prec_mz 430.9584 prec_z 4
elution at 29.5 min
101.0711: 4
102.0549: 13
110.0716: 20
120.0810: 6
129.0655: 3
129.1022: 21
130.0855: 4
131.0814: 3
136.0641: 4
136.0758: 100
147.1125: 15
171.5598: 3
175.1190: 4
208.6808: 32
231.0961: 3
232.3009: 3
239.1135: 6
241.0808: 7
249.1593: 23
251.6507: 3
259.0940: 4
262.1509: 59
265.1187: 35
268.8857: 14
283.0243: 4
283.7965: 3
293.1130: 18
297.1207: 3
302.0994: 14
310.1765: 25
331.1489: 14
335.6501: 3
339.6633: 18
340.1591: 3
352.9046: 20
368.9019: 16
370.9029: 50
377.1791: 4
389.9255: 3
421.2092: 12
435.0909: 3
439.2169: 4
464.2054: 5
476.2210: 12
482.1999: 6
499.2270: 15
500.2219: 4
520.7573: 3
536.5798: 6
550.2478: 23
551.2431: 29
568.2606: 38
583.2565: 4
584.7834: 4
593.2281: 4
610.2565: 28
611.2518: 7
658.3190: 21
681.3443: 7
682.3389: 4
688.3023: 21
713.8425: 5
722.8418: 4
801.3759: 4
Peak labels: 101.0711 [Q immonium]; 102.0549 [E immonium]; 110.0716 [H immonium]; 136.0758 [Y immonium]; 175.1190 [y1]; 249.1593 [a2]; 262.1509 [y2]; 335.6501 [y6-H2O++]; 377.1791 [y3]; 439.2169 [y11+++]; 464.2054 [y4]; 520.7573 [y9-NH3++]; 536.5798 [y13+++]; 551.2431 [y5]; 584.7834 [y10-H2O++]; 658.3190 [y11++]; 688.3023 [y6]; 713.8425 [y12-H2O++]; 722.8418 [y12++]; 801.3759 [y7]
What it could be:
1. LYEEEQKLHSSDSR	0.99
Chemical formula: C72H113N21O28
Precursor error: -1.1 ppm
Explained intensity: 39%
Cleavages seen: 10 of 13
Precursor neutral mass: 1719.804 Da
Order not fixed by the main ion series: E4-K7

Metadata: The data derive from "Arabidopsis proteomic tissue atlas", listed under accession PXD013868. Material from Arabidopsis thaliana was analysed. Recorded for this sample: strain: Columbia-0; genotype: wild type. The sample was digested using trypsin. Tandem mass spectra were obtained on Q Exactive HF by means of HCD fragmentation.